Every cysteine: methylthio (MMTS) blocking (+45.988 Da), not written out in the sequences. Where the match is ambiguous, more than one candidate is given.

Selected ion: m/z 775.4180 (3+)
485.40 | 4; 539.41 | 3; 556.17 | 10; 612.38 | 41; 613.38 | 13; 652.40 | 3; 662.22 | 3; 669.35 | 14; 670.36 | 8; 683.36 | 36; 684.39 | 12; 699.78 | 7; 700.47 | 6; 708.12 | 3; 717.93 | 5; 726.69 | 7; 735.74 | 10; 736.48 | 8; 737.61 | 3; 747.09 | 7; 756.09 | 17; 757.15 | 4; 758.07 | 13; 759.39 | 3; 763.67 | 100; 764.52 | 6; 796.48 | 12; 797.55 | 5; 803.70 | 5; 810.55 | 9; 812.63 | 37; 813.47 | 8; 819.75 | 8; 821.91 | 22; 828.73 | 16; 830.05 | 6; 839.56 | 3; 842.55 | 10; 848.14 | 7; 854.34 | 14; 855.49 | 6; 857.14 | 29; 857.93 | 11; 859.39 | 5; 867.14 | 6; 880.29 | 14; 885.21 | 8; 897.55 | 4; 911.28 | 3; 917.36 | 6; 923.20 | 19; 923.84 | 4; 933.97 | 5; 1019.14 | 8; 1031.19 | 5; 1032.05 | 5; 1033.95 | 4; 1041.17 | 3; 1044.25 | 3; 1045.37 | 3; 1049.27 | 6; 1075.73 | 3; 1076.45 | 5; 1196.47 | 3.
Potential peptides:
* LGQWALGQGPSTSGSTLAPNLIR: 99%
Modified residues: none; Molecular formula: C102H166N30O32; Explained intensity: 47%; Backbone bonds with an ion: 9 of 22; Protein: Uncharacterized protein (BEMITA_LOCUS8304, A0A9P0F622); Measured neutral mass: 2323.232 Da
Peaks accounted for: b5 556.17, y5 612.38, y5 M+1 613.38, b6 669.35, y6 683.36, y6 M+1 684.39, y15++ 735.74, b16-H2O++ 756.09, y7 796.48, y7 M+1 797.55, b17-H2O++ 812.63, b17++ 821.91, y17++ 828.73, b8 854.34, b8 M+1 855.49, b18++ 857.14, y18++ 885.21, y8 897.55, b21++ 1019.14, b12 1196.47

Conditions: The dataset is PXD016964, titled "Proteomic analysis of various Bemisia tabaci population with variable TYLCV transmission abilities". The sample was obtained from Bemisia tabaci. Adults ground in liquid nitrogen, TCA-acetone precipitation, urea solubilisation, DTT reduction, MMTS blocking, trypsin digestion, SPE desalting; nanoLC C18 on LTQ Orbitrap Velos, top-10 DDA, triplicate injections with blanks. The sample: material: whole adult insects; medium: cotton seedlings. The enzyme used for digestion was trypsin. MS instrument: LTQ Orbitrap Velos. MS2 resolution: low (0.5 m/z tolerance).